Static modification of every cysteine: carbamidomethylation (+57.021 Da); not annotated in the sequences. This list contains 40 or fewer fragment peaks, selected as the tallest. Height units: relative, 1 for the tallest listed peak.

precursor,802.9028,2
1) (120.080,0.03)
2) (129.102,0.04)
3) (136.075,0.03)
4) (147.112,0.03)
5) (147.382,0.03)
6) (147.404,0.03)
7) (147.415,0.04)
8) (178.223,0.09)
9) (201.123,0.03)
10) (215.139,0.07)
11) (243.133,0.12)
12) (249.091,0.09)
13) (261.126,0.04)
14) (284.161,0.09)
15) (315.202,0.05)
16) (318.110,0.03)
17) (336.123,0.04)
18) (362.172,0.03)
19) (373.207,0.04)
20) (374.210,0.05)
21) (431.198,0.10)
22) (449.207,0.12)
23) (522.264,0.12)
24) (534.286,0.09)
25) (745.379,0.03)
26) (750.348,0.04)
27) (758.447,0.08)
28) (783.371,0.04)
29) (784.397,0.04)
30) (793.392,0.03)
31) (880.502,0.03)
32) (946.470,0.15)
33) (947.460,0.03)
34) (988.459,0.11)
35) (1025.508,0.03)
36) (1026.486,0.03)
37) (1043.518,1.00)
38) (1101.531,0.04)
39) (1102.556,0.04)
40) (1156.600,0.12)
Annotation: 129.102 = y1-H2O | 147.112 = y1 | 201.123 = b2 | 249.091 = internal TM[+15.9949] | 261.126 = internal M[+15.9949]L | 284.161 = b3-H2O | 318.110 = internal STM[+15.9949]-H2O | 336.123 = internal STM[+15.9949] | 362.172 = internal TM[+15.9949]L | 431.198 = b4-H2O | 449.207 = b4 | 522.264 = y9^2 | 750.348 = y6 | 946.470 = y8 | 947.460 = y8 isotope | 1025.508 = y9-H2O | 1026.486 = y9-NH3 | 1043.518 = y9 | 1156.600 = y10
First choice: ISTM[+15.9949]LPPVSECINK, 99%
Molecular formula: C68H117N17O23S2; Theoretical neutral mass: 1603.7950 Da; Mass error: -2.4 ppm; Bond coverage: 6 of 13; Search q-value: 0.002; Measured neutral mass: 1603.791 Da; Specificity: one end was not made by the enzyme; Order not shown by the fragments: I1-S2, T3-M4, P7-V8, S9-N13

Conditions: Recorded for this sample: run type: standard; material: synthetic tryptic peptide pool. Acquired on Orbitrap Fusion ETD with HCD. Source: synthetic peptides.